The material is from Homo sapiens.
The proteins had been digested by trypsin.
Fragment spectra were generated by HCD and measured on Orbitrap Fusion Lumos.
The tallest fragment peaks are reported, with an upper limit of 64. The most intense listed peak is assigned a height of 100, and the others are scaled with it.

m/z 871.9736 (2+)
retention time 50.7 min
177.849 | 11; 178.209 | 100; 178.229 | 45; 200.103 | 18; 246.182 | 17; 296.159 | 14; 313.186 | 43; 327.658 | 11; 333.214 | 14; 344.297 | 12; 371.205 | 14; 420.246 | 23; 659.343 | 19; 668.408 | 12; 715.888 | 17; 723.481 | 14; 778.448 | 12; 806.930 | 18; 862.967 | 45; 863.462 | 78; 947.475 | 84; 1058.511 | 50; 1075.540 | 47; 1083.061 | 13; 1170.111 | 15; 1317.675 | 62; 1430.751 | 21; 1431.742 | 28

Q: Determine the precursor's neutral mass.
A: Taking the proton mass 1.00728 off the m/z and then multiplying by 2 gives 1741.933 Da.

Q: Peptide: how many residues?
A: Residues: 15.

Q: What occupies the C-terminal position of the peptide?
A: That is lysine (K).

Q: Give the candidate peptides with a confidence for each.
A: QALLK(+114.04)QGQDNLSSVK
How sure: 0.99

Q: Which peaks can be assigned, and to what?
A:
ion	m/z
b2	200.103
y2	246.182
b3-NH3	296.159
b3	313.186
y3	333.214
int. K(+114.04)Q	371.205
y4	420.246
y11++	659.343
b5	668.408
y12++	715.888
b6-H2O	778.448
prec-H2O++	862.967
prec-NH3++	863.462
y9	947.475
y10-NH3	1058.511
y10	1075.540
y11	1317.675
y12	1430.751
y12 13C	1431.742